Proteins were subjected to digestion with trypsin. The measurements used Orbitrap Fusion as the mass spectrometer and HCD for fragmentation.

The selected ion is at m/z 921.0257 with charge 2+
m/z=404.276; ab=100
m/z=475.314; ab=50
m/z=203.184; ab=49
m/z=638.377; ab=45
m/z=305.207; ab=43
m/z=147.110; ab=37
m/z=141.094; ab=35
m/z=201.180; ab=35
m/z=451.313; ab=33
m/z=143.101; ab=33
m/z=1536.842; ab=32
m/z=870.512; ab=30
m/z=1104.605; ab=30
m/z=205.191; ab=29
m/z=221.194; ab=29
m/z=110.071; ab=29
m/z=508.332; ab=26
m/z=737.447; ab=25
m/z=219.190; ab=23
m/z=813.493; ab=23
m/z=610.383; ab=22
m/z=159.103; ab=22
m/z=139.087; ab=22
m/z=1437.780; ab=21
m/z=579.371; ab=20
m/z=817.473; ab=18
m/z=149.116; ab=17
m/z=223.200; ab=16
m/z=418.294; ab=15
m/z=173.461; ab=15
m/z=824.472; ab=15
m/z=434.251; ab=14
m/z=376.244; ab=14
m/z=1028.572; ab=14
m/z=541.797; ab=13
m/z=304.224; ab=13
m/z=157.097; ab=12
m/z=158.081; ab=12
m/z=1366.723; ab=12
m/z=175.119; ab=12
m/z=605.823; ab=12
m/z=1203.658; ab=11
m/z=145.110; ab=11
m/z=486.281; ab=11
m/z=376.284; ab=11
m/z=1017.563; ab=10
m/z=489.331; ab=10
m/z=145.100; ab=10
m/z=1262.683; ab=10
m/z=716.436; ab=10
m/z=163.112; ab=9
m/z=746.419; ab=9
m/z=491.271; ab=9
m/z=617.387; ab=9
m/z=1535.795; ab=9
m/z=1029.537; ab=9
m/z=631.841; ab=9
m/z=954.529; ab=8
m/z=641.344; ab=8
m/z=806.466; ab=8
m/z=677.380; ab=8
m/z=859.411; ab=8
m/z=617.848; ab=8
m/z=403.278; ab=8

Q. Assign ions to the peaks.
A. y1+ 451.313; y2+ 508.332; y3+ 579.371; y4+ 716.436; y5+ 813.493; y6+ 870.512; y7+ 1017.563; y8+ 1104.605; y9+ 1203.658; y10+ 1366.723; y11+ 1437.780; b1+ 404.276; b2+ 475.314; b3+ 638.377; b4+ 737.447; b5+ 824.472; b7+ 1028.572; b9+ 1262.683; b9++ 631.841; b5-H2O+ 806.466; a1+ 376.284; a3+ 610.383; immonium H 110.071

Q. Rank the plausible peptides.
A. (itraq8)-VAYVSFGPHAGK(itraq8) (almost certain, 99%)

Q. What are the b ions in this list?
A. b1, b2, b3, b4, b5, b7 and b9.

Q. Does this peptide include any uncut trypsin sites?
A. None were missed.

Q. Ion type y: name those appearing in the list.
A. y1, y2, y3, y4, y5, y6, y7, y8, y9, y10 and y11.